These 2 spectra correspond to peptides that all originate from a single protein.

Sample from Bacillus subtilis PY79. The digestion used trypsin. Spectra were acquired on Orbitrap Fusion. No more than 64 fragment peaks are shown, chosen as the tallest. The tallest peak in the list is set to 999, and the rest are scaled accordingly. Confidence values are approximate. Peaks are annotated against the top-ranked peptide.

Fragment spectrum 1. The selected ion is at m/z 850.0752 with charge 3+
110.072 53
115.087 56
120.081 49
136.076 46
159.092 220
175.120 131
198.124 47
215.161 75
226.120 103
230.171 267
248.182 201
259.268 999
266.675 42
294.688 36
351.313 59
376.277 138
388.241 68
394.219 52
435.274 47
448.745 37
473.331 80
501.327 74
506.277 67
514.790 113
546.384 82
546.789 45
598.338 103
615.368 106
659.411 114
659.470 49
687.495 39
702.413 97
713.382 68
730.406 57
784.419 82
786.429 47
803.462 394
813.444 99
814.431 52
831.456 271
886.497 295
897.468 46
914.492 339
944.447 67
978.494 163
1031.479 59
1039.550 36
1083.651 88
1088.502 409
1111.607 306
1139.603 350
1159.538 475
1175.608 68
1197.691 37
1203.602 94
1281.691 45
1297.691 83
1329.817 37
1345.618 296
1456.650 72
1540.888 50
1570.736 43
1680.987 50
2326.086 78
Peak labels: 1159.538 y9+, 1088.502 y8+, 803.462 a5+, 1139.603 b8-CH4SO+, 914.492 b6-CH4SO+, 1345.618 y10+, 831.456 b5+, 230.171 whole tag, 159.092 imm. W, 978.494 b6+, 175.120 y1+, 598.338 y4+, 813.444 b5-H2O+, 702.413 a4+, 1203.602 b8+, 784.419 y5+, 1456.650 y11-NH3+, 1175.608 a8+, 713.382 b4-NH3+, 944.447 y6+, 1031.479 y7+, 730.406 b4+, 814.431 b5-NH3+, 120.081 imm. F, 435.274 y3+, 136.076 imm. Y, 1570.736 y12+
Candidate: [TMT6plex]-RETNTM[Oxidation]PQWAGSC[Carbamidomethyl]WYFLR (almost certain, 99%)
Looks chimeric with: [TMT6plex]-TGINPYYLGLK[TMT6plex], charge 2, m/z 849.01; its peaks: 376.277 y1+, 388.241 b2+, 501.327 b3+, 546.384 y3+, 615.368 b4+, 659.470 y4+

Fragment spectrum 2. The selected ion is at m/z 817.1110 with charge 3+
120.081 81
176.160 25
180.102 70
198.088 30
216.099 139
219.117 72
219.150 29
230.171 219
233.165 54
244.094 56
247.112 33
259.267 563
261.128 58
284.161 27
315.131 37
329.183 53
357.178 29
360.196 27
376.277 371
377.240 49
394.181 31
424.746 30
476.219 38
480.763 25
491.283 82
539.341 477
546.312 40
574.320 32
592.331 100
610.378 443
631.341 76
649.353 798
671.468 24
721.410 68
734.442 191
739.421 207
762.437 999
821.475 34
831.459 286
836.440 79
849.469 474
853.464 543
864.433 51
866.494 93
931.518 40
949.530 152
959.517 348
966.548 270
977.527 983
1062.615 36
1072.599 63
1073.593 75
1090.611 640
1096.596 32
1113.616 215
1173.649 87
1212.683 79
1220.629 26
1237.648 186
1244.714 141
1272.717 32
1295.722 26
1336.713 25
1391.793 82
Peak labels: 762.437 b5+, 977.527 b7+, 649.353 b4+, 1090.611 b8+, 853.464 y5+, 539.341 y2+, 849.469 b6+, 610.378 y3+, 376.277 y1+, 959.517 b7-H2O+, 831.459 b6-H2O+, 966.548 y6+, 230.171 whole tag, 1113.616 y7+, 739.421 y4+, 734.442 a5+, 1237.648 b9+, 949.530 y6-NH3+, 216.099 int NT, 592.331 b3+, 1173.649 b9-CH4SO+, 491.283 b2+, 120.081 imm. F, 836.440 y5-NH3+, 1212.683 y8+, 631.341 b4-H2O+, 1073.593 b8-NH3+, 219.117 int M[Oxidation]V-CO, 721.410 y4-H2O+, 1072.599 b8-H2O+, 261.128 int LM[Oxidation], 244.094 int NE, 329.183 int ISQ, 377.240 b1+, 476.219 int SQLM[Oxidation], 315.131 int NEA, 1062.615 a8+, 821.475 a6+, 247.112 int M[Oxidation]V, 574.320 b3-H2O+, 1272.717 b10-CH4SO+, 1096.596 y7-NH3+, 394.181 int M[Oxidation]VF, 198.088 int NT-H2O, 357.178 int INE, 360.196 int LM[Oxidation]V, 1220.629 b9-NH3+, 1295.722 y9-CH4SO+, 1336.713 b10+
Candidate: [TMT6plex]-FNTGISQLM[Oxidation]VFINEAYK[TMT6plex] (almost certain, 99%)

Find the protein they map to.
Leucine--tRNA ligase (leuS, P36430).

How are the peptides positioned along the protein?
RETNTMPQWAGSCWYFLR (485-502), FNTGISQLMVFINEAYK (673-689).

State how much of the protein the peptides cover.
4% (35 of 804 residues).